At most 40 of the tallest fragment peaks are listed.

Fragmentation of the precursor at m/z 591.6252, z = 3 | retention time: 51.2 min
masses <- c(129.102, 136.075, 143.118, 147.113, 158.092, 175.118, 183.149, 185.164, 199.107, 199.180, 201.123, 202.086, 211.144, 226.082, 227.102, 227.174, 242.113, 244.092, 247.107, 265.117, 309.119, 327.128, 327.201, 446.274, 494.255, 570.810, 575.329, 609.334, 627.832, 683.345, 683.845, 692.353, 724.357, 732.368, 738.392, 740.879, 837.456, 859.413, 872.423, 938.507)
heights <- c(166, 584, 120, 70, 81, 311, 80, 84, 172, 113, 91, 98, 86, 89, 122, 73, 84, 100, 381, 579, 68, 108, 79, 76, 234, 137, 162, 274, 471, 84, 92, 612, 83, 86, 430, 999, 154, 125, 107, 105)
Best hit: EYPENFRLDYALSR
How sure: very high, 99%
Competing matches: none
Mods: none; Molecular formula: C80H117N21O25; Calculated monoisotopic mass: 1771.8529 Da; Precursor error: +0.5 ppm; Intensity explained: 66%; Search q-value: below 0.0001; Taxon: Phaeodactylum tricornutum; Observed mass: 1771.854 Da
Marked peaks:
175.118,y1
446.274,y4
609.334,y5
724.357,y6
570.810,y9++
627.832,y10++
692.353,y11++
740.879,y12++
494.255,y12+++
158.092,y1-NH3
683.345,y11-H2O++
683.845,y11-NH3++
732.368,y12-NH3++
265.117,a2
199.107,int PE-CO
201.123,int LS
226.082,int EN-H2O
227.102,int PE
244.092,int EN
136.075,imm(Y)

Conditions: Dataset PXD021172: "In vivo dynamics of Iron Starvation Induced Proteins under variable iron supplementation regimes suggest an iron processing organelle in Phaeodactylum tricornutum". The analysed material came from Phaeodactylum tricornutum. Experimental condition: material: cells. Digestion was done with trypsin. The instrument used was Q Exactive Plus.